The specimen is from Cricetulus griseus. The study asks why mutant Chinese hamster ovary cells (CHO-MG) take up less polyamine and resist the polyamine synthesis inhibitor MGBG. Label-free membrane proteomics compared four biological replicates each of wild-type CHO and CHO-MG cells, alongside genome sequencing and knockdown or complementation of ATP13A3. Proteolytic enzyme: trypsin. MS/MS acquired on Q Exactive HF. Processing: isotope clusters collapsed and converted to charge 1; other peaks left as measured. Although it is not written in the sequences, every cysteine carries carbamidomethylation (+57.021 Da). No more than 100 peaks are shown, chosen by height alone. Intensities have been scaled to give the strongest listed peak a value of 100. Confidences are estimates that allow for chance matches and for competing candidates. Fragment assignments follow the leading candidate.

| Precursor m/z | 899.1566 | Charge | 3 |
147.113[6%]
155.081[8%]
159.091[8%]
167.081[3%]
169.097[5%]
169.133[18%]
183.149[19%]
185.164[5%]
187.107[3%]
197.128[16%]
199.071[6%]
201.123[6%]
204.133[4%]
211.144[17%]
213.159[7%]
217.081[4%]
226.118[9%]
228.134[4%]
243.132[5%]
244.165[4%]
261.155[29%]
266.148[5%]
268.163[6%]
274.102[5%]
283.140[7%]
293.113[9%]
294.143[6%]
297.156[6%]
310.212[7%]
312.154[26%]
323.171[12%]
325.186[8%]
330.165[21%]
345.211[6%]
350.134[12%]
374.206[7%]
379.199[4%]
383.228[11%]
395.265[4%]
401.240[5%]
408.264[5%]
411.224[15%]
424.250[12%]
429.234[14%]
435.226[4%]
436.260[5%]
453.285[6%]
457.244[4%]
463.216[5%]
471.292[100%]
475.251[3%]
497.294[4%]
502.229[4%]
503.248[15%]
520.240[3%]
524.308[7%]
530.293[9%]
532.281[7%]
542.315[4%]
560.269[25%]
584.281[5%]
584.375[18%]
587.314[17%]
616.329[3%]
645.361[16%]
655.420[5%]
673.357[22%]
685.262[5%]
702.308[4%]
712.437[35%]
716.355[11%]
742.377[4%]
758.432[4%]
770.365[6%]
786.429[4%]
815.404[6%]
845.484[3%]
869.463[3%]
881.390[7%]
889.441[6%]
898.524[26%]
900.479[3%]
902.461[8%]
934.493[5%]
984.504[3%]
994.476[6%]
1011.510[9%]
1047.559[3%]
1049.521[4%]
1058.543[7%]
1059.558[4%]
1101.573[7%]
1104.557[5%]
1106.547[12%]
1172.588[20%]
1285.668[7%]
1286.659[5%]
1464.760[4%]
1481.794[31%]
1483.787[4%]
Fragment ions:
- y1+ +K, 147.113
- y2+ +G, 204.133
- y3+ +G, 261.155
- y5+ +PL, 471.292
- y6+ +L, 584.375
- y7+ +A, 655.420
- y8+ +G, 712.437
- y10+ +CW, 1058.543
- y11+ +N, 1172.588
- y12+ +L, 1285.668
- y14+ +PV, 1481.794
- b2+ +ES, 217.081
- b3+ +L, 330.165
- b4+ +V, 429.234
- b5+ +L, 542.315
- b10+, 1101.573
- y2-NH3+, 187.107
- y14-NH3+, 1464.760
- b2-H2O+, 199.071
- b3-H2O+, 312.154
- b4-H2O+, 411.224
- b5-H2O+, 524.308
- a4+, 401.240
- int. PV-CO, 169.133
- int. LP-CO, 183.149
- int. LV-CO, 185.164
- int. PV, 197.128
- int. SL, 201.123
- int. LP, 211.144
- int. LV, 213.159
- int. LN, 228.134
- int. GIP, 268.163
- int. YE, 293.113
- int. VLP, 310.212
- int. PLGG, 325.186
- int. YEG, 350.134
- int. PIY, 374.206
- int. ALPL, 395.265
- int. IYEG, 463.216
- int. PIYE, 503.248
- int. PIYEG, 560.269
- int. PVLNC, 584.281
- int. PIYEGI, 673.357
- int. PVLNCW, 770.365
- W immonium, 159.091
Best candidate: ESLVLPIYEGIPVLNCWGALPLGGK
Estimated probability: 0.99
PTMs: only the fixed ones | Elemental formula: C126H199N29O34S | Theoretical neutral mass: 2694.4455 Da | Share of listed intensity explained: 63% | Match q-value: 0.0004 | Neutral mass: 2694.448 Da | Order taken from the database: E1-S2, P6-G10, P12-V13, C16-W17, P21-L22